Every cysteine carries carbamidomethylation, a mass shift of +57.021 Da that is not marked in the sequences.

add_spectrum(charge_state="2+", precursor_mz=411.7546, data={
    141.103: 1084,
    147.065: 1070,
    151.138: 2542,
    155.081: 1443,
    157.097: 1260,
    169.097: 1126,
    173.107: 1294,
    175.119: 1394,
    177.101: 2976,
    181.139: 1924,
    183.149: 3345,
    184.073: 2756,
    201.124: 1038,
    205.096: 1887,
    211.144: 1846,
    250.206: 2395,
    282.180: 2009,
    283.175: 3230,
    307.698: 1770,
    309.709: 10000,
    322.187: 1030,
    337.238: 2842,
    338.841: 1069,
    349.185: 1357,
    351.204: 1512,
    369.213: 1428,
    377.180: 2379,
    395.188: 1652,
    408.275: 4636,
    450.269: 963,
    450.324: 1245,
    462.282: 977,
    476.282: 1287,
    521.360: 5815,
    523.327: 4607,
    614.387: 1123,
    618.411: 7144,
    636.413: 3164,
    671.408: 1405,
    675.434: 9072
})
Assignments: [(151.138, "y1"), (155.081, "internal GP"), (177.101, "a2"), (183.149, "internal PL-CO"), (205.096, "b2"), (211.144, "internal PL"), (250.206, "y2"), (282.180, "internal PLA"), (309.709, "y6++"), (337.238, "y3"), (369.213, "internal PLAS"), (408.275, "y4"), (521.360, "y5"), (618.411, "y6"), (675.434, "y7")]
Potential peptides:
- FGPLASVK[+4.0251] (prob. 99%)
PTMs: a SILAC label on K8
Monoisotopic mass: 821.4949 Da
Explained intensity: 59%
Backbone bonds with an ion: 7 of 7
Measured neutral mass: 821.495 Da

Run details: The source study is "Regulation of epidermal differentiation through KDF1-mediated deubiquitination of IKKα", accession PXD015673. Biological source: Homo sapiens. Recorded for this sample: material: keratinocytes; treatment: calcium shift; time: 24 h after calcium shift; extract: tandem affinity purification (Ni-NTA and anti-HA); silac mix: heavy HA-His6-KDF1 transfected vs light control. Acquired on Q Exactive.